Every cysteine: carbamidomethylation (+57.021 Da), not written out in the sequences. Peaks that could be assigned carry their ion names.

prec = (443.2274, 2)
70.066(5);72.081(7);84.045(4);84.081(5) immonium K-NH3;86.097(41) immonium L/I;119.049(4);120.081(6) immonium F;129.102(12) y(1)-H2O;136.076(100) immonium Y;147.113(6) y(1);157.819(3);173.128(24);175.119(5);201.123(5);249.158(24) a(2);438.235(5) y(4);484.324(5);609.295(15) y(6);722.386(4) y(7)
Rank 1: YLGNSGFK - 0.99
Modifications: none | Explained intensity: 78% | Bond coverage: 4 of 7 | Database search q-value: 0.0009 | Neutral mass: 884.440 Da

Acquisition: Source species: Microbacterium sp. LEw-1055. Sample details: strain: Viu22. The sample was digested using trypsin. The mass spectrometer used for acquisition was Q Exactive HF.